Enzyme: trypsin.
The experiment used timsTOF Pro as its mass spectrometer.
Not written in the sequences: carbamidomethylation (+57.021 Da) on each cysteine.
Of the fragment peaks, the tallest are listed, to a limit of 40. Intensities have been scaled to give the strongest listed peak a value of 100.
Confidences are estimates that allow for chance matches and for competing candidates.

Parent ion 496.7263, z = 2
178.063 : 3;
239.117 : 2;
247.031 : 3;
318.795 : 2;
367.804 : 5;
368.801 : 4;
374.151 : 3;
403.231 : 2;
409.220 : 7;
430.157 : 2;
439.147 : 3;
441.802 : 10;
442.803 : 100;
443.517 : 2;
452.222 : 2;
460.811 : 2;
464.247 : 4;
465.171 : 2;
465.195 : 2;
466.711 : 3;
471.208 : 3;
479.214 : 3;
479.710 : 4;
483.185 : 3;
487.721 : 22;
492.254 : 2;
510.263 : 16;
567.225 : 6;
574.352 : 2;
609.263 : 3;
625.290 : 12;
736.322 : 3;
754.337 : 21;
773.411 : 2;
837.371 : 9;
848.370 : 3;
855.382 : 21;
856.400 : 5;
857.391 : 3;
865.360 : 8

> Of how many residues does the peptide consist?
It contains 8 residues.

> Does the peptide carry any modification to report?
Yes, this peptide carries deamidation on N4.

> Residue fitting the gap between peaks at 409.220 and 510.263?
The difference is 101.043, which corresponds to threonine (T), residue mass 101.048.

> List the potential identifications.
  HTEN(deam)TFSR	near certain, 99%

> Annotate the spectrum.
239.117 b2; 409.220 y3; 465.171 b4-H2O; 483.185 b4; 487.721 precursor-H2O++; 492.254 y4-H2O; 510.263 y4; 625.290 y5; 736.322 y6-H2O; 754.337 y6; 837.371 y7-H2O; 855.382 y7

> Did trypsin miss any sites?
No missed sites.

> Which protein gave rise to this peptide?
Caldesmon 1 (CALD1, A0AC11AMB6), residues 497 to 504; it is shared, with other genes numbering 1.

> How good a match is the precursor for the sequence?
The theoretical m/z is 496.7252, which gives an error of +2.1 ppm.